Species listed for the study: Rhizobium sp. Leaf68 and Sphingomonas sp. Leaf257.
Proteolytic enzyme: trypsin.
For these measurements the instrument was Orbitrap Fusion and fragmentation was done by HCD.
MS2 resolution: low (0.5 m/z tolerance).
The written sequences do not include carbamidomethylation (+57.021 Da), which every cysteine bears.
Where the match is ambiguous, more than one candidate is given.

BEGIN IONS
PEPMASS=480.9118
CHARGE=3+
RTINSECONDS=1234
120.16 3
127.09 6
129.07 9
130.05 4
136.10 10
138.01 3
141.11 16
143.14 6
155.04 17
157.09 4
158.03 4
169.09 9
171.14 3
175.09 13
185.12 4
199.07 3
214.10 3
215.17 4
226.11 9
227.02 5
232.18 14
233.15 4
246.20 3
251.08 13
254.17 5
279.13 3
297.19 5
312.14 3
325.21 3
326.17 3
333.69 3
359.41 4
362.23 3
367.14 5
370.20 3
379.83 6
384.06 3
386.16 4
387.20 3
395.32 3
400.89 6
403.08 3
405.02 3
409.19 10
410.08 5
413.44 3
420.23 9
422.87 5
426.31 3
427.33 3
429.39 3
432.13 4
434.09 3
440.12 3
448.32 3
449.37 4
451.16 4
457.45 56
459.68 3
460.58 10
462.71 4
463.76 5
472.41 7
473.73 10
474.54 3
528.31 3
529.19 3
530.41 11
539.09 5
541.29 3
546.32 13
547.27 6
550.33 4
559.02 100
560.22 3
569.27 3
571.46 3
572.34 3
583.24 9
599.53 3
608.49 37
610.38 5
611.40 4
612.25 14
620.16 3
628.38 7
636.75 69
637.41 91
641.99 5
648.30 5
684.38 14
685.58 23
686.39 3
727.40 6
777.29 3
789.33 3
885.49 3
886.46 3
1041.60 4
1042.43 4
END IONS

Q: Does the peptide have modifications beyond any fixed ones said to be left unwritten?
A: No, nothing to report.

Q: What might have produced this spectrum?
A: APGVGIERDQGEGR
Estimated confidence: secure, 99%
Competing matches: none

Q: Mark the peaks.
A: 175.09 [y1] | 232.18 [y2] | 546.32 [y5] | 409.19 [y7^2] | 473.73 [y8^2] | 530.41 [y9^2] | 559.02 [y10^2] | 608.49 [y11^2] | 636.75 [y12^2] | 685.58 [y13^2] | 457.45 [y13^3] | 169.09 [b2] | 226.11 [b3] | 325.21 [b4] | 157.09 [y1-H2O] | 214.10 [y2-H2O] | 141.11 [a2] | 547.27 [y5 iso1]